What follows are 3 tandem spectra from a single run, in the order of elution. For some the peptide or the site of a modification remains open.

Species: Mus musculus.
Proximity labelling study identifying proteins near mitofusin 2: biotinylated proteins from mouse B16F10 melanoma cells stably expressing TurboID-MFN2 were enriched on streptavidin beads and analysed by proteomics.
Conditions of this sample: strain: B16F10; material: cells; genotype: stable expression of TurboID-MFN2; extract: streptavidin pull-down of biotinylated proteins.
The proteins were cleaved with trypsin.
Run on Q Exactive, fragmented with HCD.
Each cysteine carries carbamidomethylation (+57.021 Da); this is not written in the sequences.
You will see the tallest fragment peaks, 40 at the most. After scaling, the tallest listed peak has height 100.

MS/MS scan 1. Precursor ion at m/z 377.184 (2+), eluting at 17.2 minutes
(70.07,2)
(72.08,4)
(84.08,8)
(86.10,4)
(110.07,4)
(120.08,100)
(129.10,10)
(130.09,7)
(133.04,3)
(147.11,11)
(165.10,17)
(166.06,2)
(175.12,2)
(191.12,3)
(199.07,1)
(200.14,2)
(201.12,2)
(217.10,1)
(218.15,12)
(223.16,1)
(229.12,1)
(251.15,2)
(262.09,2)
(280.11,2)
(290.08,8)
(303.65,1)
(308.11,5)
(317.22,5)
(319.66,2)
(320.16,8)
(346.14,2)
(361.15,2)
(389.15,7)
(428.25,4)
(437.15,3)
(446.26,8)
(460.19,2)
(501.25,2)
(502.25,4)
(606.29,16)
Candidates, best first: unassigned

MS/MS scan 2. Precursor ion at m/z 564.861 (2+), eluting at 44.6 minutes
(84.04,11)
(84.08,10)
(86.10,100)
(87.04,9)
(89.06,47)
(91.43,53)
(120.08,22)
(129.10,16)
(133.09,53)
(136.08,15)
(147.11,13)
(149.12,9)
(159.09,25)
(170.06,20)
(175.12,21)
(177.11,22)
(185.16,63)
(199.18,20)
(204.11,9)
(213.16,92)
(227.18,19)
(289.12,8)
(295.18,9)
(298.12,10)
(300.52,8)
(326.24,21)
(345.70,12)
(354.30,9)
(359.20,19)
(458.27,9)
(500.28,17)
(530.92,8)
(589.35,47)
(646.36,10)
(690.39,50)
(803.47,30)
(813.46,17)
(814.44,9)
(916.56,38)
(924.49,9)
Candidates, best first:
* VLLITPGFLR, fairly high, 85%
PTMs: none
Bond coverage: 5 of 9
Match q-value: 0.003
Stretches of unproven order: V1-L2, P6-L9
Assigned peaks:
| m/z | ion |
|---|---|
| 86.10 | L/I immonium |
| 213.16 | b2+ |
| 185.16 | a2+ |
| 690.39 | y6+ |
| 589.35 | y5+ |
| 916.56 | y8+ |
| 803.47 | y7+ |
| 120.08 | F immonium |
| 326.24 | b3+ |
| 175.12 | y1+ |
| 199.18 | int. LL-CO |
| 227.18 | int. LL |
| 345.70 | y6++ |
| 295.18 | y5++ |

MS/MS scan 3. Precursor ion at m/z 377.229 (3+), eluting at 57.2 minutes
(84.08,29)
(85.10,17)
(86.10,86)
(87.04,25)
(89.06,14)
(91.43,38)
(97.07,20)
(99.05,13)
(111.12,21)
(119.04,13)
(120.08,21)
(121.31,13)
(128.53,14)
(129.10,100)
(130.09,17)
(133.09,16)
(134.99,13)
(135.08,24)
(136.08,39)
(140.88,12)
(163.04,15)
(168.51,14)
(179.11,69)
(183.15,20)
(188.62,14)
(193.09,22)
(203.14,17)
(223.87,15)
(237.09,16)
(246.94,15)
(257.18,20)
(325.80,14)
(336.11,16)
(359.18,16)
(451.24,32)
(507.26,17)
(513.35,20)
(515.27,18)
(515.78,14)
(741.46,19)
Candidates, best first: no peptide assigned